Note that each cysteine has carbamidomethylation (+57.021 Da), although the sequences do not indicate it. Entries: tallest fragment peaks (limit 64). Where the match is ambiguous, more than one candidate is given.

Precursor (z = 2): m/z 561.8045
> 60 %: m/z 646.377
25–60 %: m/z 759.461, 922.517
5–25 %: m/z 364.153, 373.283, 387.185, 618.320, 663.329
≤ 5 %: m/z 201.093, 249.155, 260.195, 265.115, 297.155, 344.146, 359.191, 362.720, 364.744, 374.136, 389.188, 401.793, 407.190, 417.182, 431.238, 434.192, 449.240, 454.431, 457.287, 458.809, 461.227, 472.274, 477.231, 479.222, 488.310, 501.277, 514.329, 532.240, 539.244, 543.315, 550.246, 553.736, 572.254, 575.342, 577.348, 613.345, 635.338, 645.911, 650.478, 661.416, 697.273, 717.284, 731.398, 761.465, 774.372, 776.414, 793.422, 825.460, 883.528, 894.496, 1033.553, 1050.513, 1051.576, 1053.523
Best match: AEYIASDLLK
Certainty: firm, 99%
Modified residues: none
Elemental formula: C51H83N11O17
Monoisotopic mass: 1121.5968 Da
Precursor error: -2.1 ppm
Explained intensity: 67%
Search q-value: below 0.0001
Interpreted peaks:
  260.20 y2
  373.28 y3
  488.31 y4
  575.34 y5
  646.38 y6
  759.46 y7
  922.52 y8
  1051.58 y9
  364.15 b3
  477.23 b4
  1033.55 y9-H2O
  449.24 a4
  387.19 int. IASD

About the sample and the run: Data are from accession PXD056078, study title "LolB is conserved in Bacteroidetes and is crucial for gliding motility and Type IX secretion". The sample under study is from Flavobacterium johnsoniae. Peptides were generated by digestion with trypsin. Instrument | timsTOF Pro.